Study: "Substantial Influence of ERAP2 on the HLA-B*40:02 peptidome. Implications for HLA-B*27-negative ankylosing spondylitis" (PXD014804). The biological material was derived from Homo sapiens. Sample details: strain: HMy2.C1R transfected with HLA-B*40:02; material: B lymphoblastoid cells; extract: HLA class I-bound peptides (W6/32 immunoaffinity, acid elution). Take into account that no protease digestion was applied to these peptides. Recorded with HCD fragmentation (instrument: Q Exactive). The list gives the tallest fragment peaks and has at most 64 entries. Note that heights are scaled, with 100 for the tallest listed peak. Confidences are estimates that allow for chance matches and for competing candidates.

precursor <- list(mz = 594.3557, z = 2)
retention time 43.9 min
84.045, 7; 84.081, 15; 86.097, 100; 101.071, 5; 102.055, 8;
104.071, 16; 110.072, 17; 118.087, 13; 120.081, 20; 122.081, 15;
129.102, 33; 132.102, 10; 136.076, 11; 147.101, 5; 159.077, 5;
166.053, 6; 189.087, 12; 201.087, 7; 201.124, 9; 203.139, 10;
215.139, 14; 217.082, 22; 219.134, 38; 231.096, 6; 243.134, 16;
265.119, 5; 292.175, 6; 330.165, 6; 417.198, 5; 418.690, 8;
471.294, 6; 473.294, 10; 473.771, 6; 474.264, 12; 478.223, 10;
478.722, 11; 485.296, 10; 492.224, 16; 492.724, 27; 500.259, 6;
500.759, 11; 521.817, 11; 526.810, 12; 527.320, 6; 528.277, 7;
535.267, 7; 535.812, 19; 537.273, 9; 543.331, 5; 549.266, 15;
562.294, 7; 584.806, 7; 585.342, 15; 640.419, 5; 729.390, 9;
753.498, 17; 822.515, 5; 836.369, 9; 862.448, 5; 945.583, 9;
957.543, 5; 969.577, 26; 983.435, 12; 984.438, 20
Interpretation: IEKRIISETV (prob. 99%)
Elemental formula: C52H94N14O17; Calculated mass: 1186.6921 Da; Bonds covered: 6 of 9; Species: Homo sapiens; Order not fixed by the main ion series: I1-E2, K3-R4, S7-E8
Peak assignments: 86.097 imm L/I; 219.134 y2; 969.577 b8; 217.082 internal SE; 535.812 b9(2+); 753.498 b6; 243.134 b2; 585.342 precursor-H2O(2+); 84.081 imm K-NH3; 215.139 a2; 118.087 y1; 526.810 b9-H2O(2+); 189.087 internal SE-CO; 473.294 y8(2+); 485.296 b8(2+); 945.583 y8; 201.124 y2-H2O; 102.055 imm E; 84.045 imm E-H2O; 527.320 b4; 330.165 y3-H2O; 231.096 internal ET; 640.419 b5; 417.198 y4-H2O; 822.515 b7-H2O